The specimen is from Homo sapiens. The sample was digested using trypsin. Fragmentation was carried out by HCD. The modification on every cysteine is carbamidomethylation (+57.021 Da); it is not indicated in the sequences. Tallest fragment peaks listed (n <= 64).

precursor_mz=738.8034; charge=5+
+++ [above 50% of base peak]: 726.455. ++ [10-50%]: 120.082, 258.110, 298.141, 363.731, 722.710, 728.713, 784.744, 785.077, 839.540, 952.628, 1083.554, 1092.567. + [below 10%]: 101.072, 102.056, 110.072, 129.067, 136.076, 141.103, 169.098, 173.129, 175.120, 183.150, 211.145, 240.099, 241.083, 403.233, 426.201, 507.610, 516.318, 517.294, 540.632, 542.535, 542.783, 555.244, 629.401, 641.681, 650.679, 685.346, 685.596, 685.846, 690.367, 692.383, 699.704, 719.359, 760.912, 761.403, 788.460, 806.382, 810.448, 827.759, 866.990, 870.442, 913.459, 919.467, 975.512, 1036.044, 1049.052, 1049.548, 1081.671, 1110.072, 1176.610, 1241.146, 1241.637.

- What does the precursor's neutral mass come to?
  The m/z less the proton mass (1.00728), all multiplied by 5, is 3688.981 Da.

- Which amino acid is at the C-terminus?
  R = arginine.

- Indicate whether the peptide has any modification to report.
  No, nothing to report.

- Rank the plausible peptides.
  VGIGRPAHPEAVQAHVLGCFSPAEQELLPLLLDR
Posterior probability: 0.99

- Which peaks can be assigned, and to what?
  {"175.120": "y1", "403.233": "y3", "516.318": "y4", "629.401": "y5", "726.455": "y6", "363.731": "y6^2", "839.540": "y7", "952.628": "y8", "1081.671": "y9", "788.460": "b8", "692.383": "b14^2", "760.912": "b15^2", "507.610": "b15^3", "810.448": "b16^2", "540.632": "b16^3", "866.990": "b17^2", "975.512": "b19^2", "650.679": "b19^3", "1049.052": "b20^2", "699.704": "b20^3", "1092.567": "b21^2", "728.713": "b21^3", "1176.610": "b23^2", "784.744": "b23^3", "1241.146": "b24^2", "827.759": "b24^3", "870.442": "b25^3", "913.459": "b26^3", "1083.554": "b21-H2O^2", "141.103": "int PA-CO", "169.098": "int PA", "183.150": "int LP-CO", "211.145": "int LP", "240.099": "int EQ-H2O", "258.110": "int EQ", "298.141": "int PEA", "426.201": "int PAEQ", "555.244": "int PAEQE", "101.072": "imm. Q", "102.056": "imm. E", "110.072": "imm. H", "120.082": "imm. F", "785.077": "b23^3+i", "1049.548": "b20^2+i"}

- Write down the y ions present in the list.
  y1, y3, y4, y5, y6, y7, y8 and y9.

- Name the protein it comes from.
  Peptidyl-tRNA hydrolase (PTRH1, Q86Y79), residues 161 to 194.

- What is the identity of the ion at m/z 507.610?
  You are looking at b15^3 at m/z 507.610, which corresponds to the first 15 residues (VGIGRPAHPEAVQAH), charge 3+.

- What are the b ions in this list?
  b8, b14, b15, b16, b17, b19, b20, b21, b23, b24, b25 and b26.